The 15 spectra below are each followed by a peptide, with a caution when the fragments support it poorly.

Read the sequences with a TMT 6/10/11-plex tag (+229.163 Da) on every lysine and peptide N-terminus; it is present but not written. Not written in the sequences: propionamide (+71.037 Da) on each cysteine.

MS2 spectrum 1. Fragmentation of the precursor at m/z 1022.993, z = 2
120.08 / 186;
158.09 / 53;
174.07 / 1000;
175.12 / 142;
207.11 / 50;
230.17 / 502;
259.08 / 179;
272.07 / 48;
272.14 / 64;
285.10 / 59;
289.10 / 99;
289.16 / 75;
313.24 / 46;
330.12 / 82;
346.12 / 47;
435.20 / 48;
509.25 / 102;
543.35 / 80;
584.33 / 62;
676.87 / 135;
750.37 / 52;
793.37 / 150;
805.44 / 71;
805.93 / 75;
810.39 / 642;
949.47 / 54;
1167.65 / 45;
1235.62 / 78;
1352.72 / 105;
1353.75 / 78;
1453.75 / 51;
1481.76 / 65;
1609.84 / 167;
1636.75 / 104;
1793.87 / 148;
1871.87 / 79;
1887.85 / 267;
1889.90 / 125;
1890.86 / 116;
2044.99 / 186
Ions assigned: none
Leading candidate: no peptide assigned

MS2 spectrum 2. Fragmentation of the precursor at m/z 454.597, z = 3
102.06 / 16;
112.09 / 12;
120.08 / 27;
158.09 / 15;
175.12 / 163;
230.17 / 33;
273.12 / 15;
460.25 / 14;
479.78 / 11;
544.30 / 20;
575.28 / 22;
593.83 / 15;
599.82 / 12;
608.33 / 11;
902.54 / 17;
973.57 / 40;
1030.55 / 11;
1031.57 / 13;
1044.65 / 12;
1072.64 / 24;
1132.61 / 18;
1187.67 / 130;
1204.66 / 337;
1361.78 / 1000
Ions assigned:
y(1) +R: 175.12
y(4) +AVD: 460.25
b(4): 902.54
b(5) +A: 973.57
b(6) +V: 1072.64
b(7) +D: 1187.67
y(1)-NH3: 158.09
y(2)-NH3: 273.12
a(6): 1044.65
parent: 1361.78
Imm-E: 102.06
Imm-R-NH3: 112.09
tag ion: 230.17
Leading candidate: GKEEAVDR
Conf.: 85%
Stretches of unproven order: G1-E4

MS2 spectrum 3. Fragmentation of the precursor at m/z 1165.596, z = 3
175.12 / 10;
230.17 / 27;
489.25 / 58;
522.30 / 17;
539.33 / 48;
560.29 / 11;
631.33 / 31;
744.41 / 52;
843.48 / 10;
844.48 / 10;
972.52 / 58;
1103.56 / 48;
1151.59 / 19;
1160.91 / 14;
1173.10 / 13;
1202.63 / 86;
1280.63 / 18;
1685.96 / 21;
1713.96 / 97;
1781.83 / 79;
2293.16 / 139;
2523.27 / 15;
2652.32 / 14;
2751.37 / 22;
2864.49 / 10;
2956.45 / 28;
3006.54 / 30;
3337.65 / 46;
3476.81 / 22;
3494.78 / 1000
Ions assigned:
y(1) +R: 175.12
y(5): 539.33
y(10): 1151.59
y(11) +E: 1280.63
y(15): 1781.83
y(18) +PGK: 2293.16
y(20) +MV: 2523.27
y(21) +E: 2652.32
y(22) +V: 2751.37
y(23) +I: 2864.49
y(25) +AA: 3006.54
b(3) +SGD: 489.25
b(4) +A: 560.29
b(5) +A: 631.33
b(6) +I: 744.41
b(7) +V: 843.48
b(8) +E: 972.52
b(9) +M: 1103.56
b(10) +V: 1202.63
b(13) +PGK: 1713.96
b(23): 2956.45
y(5)-NH3: 522.30
a(13): 1685.96
parent: 3494.78
tag ion: 230.17
b(7) iso1: 844.48
Leading candidate: SGDAAIVEMVPGKPMCVESFSQYPPLGR
Conf.: 90%
Stretches of unproven order: S1-D3, P11-K13, P14-V17, S19-Y23, P24-G27

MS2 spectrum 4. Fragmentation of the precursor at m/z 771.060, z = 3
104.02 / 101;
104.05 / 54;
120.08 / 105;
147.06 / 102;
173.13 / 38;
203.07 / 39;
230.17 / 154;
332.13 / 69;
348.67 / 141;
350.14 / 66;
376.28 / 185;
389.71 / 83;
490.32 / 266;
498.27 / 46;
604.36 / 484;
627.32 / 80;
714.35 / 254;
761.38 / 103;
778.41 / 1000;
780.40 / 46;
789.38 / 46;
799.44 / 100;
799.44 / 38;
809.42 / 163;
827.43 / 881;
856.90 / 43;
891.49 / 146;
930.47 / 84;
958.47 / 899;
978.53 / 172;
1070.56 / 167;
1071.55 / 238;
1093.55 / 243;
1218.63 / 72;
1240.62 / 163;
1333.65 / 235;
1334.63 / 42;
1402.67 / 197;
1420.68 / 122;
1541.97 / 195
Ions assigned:
y(1) +K: 376.28
y(2) +N: 490.32
y(3) +N: 604.36
y(4) +C: 778.41
y(4)²⁺: 389.71
y(5) +I: 891.49
y(6) +S: 978.53
y(7) +D: 1093.55
y(8) +F: 1240.62
b(2) +MH: 498.27
b(3) +E: 627.32
b(4) +S: 714.35
b(5) +L: 827.43
b(6) +M: 958.47
b(7) +L: 1071.55
b(8) +F: 1218.63
b(9) +D: 1333.65
b(10) +S: 1420.68
y(4)-NH3: 761.38
b(4)-H2O²⁺: 348.67
b(5)-H2O: 809.42
b(10)-H2O: 1402.67
a(5): 799.44
a(6): 930.47
DS internal: 203.07
Imm-M: 104.05
Imm-F: 120.08
tag ion: 230.17
Leading candidate: MHESLMLFDSICNNK
Conf.: 99%
Stretches of unproven order: M1-H2

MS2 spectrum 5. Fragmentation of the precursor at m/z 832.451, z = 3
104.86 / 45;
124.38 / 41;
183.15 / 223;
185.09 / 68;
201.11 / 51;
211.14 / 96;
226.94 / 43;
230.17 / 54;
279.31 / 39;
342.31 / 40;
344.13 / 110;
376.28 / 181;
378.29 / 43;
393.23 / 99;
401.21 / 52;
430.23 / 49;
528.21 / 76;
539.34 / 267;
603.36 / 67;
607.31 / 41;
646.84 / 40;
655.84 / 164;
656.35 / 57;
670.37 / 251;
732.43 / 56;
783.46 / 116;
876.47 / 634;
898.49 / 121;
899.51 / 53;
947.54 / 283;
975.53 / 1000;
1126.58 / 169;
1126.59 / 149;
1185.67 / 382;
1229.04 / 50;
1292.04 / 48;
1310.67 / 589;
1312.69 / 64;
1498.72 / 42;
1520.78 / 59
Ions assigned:
y(1) +K: 376.28
y(2) +Y: 539.34
y(3) +M: 670.37
y(4) +L: 783.46
y(5) +D: 898.49
y(7) +PM: 1126.58
y(8)²⁺ +S: 607.31
y(9) +P: 1310.67
y(9)²⁺: 655.84
b(1) +Y: 393.23
b(3) +PL: 603.36
b(6) +ESG: 876.47
b(7) +V: 975.53
b(9) +PL: 1185.67
a(7): 947.54
PL-CO internal: 183.15
PS internal: 185.09
PL internal: 211.14
PMD internal: 344.13
PSPMD internal: 528.21
tag ion: 230.17
Leading candidate: YPLESGVPLPSPMDLMYK
Conf.: 99%
Stretches of unproven order: P2-L3, E4-G6, P8-L9, P12-M13

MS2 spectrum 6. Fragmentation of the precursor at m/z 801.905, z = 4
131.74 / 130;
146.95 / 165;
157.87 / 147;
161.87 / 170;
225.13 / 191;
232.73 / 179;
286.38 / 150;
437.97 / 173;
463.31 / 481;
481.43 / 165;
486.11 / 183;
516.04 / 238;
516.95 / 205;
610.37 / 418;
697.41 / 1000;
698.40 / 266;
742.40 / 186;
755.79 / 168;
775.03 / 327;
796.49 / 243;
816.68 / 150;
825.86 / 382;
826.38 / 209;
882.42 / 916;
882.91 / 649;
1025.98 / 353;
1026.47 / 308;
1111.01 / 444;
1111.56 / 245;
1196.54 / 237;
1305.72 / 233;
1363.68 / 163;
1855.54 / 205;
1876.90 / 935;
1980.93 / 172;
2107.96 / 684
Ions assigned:
y(2) +SK: 463.31
y(3) +F: 610.37
y(4) +S: 697.41
y(5) +V: 796.49
b(12)²⁺: 825.86
b(13)²⁺ +I: 882.42
b(14) +I: 1876.90
b(15)²⁺ +C: 1025.98
b(16) +G: 2107.96
b(17)²⁺ +I: 1111.01
b(19)-NH3²⁺: 1196.54
Leading candidate: ADQELM(ox)TYSHDNIICGITSVSFSK
Conf.: 90%
Stretches of unproven order: A1-N12, T18-S19, S23-K24

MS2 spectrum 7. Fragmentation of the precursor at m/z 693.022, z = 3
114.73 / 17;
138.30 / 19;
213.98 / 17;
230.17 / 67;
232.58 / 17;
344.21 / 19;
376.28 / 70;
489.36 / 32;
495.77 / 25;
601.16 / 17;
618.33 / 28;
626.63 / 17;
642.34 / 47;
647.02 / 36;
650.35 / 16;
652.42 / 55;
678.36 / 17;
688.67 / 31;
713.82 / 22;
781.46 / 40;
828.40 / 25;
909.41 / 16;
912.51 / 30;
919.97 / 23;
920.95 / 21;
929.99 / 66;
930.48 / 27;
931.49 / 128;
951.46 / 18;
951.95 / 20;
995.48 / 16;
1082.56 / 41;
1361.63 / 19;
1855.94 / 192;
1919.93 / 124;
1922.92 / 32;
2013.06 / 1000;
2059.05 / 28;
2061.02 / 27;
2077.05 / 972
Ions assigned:
y(1) +K: 376.28
y(2) +L: 489.36
y(3) +Y: 652.42
y(4) +E: 781.46
y(5) +M: 912.51
b(4)²⁺: 344.21
b(6) +ED: 931.49
b(10)-CH4SO: 1361.63
parent: 2077.05
tag ion: 230.17
Leading candidate: GMLREDSM(ox)MEYLK
Conf.: 85%
Stretches of unproven order: G1-R4, E5-D6, S7-M8

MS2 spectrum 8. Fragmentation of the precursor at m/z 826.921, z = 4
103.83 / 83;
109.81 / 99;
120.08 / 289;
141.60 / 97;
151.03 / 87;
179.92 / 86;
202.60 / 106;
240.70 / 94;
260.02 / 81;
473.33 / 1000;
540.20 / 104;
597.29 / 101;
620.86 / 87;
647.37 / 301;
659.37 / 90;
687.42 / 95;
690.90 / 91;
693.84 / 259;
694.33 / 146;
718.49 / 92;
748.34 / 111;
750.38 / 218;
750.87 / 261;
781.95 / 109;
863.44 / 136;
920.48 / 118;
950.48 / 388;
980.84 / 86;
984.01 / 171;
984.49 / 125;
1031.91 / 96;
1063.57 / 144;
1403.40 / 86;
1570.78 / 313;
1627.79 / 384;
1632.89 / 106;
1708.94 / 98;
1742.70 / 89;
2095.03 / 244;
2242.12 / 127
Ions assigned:
y(2) +PK: 473.33
y(3) +C: 647.37
y(5) +DT: 863.44
y(6) +S: 950.48
y(7) +I: 1063.57
b(10)²⁺: 693.84
b(11)²⁺ +I: 750.38
b(12) +A: 1570.78
b(13) +G: 1627.79
b(17): 2095.03
b(18) +F: 2242.12
Imm-F: 120.08
Leading candidate: AIHMALDCCGIAGPLEQFISDTCPK
Conf.: 90%
Stretches of unproven order: A1-G10, P14-Q17, D21-T22, P24-K25

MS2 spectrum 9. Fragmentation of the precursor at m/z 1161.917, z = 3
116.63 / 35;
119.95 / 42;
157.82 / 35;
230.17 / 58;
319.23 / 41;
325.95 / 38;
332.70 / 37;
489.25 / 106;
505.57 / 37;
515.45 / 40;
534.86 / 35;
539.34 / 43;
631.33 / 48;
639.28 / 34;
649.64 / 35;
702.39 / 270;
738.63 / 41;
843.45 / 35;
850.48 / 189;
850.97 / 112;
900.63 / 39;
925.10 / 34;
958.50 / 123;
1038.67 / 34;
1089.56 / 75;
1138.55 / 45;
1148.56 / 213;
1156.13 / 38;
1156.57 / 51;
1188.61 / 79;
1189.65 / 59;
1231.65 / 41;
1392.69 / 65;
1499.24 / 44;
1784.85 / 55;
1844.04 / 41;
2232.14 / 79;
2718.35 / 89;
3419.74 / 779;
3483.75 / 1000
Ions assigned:
y(5): 539.34
y(6) +Y: 702.39
y(10): 1138.55
y(18)²⁺: 1148.56
b(3) +SGD: 489.25
b(5) +AA: 631.33
b(8) +IVD: 958.50
b(9) +M: 1089.56
b(10) +V: 1188.61
b(13)²⁺ +PGK: 850.48
y(18)-CH4SO: 2232.14
b(22)-CH4SO: 2718.35
parent: 3483.75
tag ion: 230.17
Leading candidate: SGDAAIVDMVPGKPM(ox)CVESFSDYPPLGR
Conf.: 90%
Stretches of unproven order: S1-D3, I6-D8, P11-K13, P14-E18, S19-D22, P24-R28

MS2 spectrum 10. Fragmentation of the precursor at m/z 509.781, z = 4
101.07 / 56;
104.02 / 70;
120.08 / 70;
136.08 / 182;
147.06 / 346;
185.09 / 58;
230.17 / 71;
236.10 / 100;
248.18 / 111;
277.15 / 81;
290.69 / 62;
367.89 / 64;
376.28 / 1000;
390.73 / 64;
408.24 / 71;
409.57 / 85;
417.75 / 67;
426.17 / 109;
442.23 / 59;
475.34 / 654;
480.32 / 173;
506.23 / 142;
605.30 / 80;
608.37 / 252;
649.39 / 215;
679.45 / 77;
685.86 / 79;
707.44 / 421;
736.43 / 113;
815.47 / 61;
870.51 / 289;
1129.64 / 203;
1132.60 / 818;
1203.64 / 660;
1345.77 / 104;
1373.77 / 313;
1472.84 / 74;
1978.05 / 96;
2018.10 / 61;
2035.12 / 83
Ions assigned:
y(1) +K: 376.28
y(2) +V: 475.34
y(3) +C: 649.39
y(4) +S: 736.43
b(2) +LH: 480.32
b(3) +Q: 608.37
b(4) +V: 707.44
b(5) +Y: 870.51
b(7) +FD: 1132.60
b(8) +A: 1203.64
y(5)-H2O: 815.47
y(5)-H2O²⁺: 408.24
b(10)-NH3²⁺: 685.86
a(4): 679.45
PS internal: 185.09
YFD internal: 426.17
Imm-Q: 101.07
Imm-F: 120.08
Imm-Y: 136.08
tag ion: 230.17
Leading candidate: LHQVYFDAPSCVK
Conf.: 99%
Stretches of unproven order: L1-H2, F6-D7

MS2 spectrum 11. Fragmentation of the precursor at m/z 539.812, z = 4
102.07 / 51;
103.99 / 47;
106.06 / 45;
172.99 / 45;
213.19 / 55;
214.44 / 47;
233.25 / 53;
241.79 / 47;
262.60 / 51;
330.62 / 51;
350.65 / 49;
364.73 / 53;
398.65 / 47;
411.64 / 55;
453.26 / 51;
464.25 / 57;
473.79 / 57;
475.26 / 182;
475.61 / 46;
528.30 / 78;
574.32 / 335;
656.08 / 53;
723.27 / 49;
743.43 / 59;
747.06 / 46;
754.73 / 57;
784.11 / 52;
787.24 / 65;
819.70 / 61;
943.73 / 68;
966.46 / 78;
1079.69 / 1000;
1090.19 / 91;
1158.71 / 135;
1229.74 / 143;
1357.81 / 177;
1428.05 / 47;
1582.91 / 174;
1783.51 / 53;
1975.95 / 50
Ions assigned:
y(8): 1158.71
y(9) +A: 1229.74
y(10) +Q: 1357.81
y(11)²⁺ +Q: 743.43
y(12) +P: 1582.91
y(12)³⁺: 528.30
b(2) +NM: 475.26
b(3) +V: 574.32
Leading candidate: NMVPQQALVIRDGEK
Conf.: 90%
Stretches of unproven order: N1-M2, L8-K15

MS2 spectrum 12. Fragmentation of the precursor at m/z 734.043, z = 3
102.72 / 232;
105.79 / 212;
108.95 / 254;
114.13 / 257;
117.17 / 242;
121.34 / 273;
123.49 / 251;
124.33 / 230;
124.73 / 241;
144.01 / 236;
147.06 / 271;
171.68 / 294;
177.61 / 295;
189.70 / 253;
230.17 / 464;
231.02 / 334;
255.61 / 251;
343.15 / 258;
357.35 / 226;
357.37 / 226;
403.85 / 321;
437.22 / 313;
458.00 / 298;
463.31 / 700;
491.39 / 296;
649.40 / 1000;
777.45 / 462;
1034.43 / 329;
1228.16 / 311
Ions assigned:
y(2) +SK: 463.31
y(3) +W: 649.40
y(4) +Q: 777.45
Leading candidate: M(ox)APSTCASTGSLQWSK
Conf.: 60%

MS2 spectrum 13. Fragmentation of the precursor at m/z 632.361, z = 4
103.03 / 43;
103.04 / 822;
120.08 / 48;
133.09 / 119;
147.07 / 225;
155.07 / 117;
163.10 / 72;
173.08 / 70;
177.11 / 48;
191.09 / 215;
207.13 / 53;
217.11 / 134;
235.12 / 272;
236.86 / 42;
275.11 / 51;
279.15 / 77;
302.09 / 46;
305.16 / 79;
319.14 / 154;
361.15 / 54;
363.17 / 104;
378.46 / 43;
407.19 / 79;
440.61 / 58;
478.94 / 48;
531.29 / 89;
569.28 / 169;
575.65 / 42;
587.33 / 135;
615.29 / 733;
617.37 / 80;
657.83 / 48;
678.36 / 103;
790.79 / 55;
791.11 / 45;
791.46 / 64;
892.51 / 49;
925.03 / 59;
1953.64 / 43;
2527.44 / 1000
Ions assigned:
y(5): 531.29
y(6) +F: 678.36
b(5)³⁺: 440.61
b(6)³⁺ +D: 478.94
b(10)²⁺: 925.03
Imm-F: 120.08
Leading candidate: MKKEDDSLTIFGVAER
Conf.: 90%
Stretches of unproven order: M1-D5, S7-I10, G12-R16

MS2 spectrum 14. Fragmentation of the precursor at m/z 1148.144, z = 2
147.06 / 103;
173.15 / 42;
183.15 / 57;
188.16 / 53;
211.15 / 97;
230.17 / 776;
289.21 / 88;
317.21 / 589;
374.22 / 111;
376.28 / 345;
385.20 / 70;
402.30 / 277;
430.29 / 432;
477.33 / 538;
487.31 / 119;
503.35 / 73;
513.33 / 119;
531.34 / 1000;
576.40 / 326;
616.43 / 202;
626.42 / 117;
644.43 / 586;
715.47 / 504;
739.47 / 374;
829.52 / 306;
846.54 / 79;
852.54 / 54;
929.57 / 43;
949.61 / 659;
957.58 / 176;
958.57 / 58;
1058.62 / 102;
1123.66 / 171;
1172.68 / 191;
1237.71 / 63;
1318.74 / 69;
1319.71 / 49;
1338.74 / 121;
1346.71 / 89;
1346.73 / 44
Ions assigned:
y(1) +K: 376.28
y(2) +T: 477.33
y(3) +V: 576.40
y(4) +Y: 739.47
y(6) +PL: 949.61
y(7) +C: 1123.66
y(8) +N: 1237.71
y(9) +T: 1338.74
b(1) +S: 317.21
b(2) +I: 430.29
b(3) +T: 531.34
b(4) +I: 644.43
b(5) +A: 715.47
b(6) +N: 829.52
b(7) +Q: 957.58
b(8) +T: 1058.62
b(9) +N: 1172.68
b(10) +C: 1346.71
b(3)-H2O: 513.33
b(4)-H2O: 626.42
a(1): 289.21
a(2): 402.30
a(3): 503.35
a(4): 616.43
PL-CO internal: 183.15
PL internal: 211.15
PLY internal: 374.22
CPL internal: 385.20
tag ion: 230.17
Leading candidate: SITIANQTNCPLYVTK
Conf.: 99%
Stretches of unproven order: P11-L12

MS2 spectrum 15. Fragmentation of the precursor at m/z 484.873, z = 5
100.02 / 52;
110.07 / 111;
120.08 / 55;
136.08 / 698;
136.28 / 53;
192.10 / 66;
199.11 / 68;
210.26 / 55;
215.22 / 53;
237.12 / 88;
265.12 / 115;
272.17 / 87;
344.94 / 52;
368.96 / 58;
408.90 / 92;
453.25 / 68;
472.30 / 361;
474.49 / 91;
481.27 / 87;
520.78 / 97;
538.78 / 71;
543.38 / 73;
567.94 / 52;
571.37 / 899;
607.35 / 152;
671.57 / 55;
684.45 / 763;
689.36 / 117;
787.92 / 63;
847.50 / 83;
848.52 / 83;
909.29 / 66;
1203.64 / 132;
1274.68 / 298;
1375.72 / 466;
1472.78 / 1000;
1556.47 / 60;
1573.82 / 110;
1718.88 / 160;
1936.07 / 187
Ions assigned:
y(2) +PR: 272.17
y(10): 1203.64
y(11) +A: 1274.68
y(12) +T: 1375.72
y(13) +P: 1472.78
y(14) +T: 1573.82
b(2) +IE: 472.30
b(3) +V: 571.37
b(4) +L: 684.45
b(5) +Y: 847.50
y(15)-H2O: 1718.88
parent-H2O⁵⁺: 481.27
TP internal: 199.11
YT-CO internal: 237.12
YT internal: 265.12
Imm-H: 110.07
Imm-Y: 136.08
Leading candidate: IEVLYTPTAMIRPEPAHPR
Conf.: 99%
Stretches of unproven order: I1-E2, M10-H17, P18-R19

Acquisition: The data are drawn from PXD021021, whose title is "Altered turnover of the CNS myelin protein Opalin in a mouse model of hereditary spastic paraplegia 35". The sample derives from Mus musculus. The protein sample was treated with trypsin for digestion. The mass spectrometer used for acquisition was LTQ Orbitrap Velos. Multiply charged fragments may be listed at their singly charged m/z, since the data were charge-deconvoluted.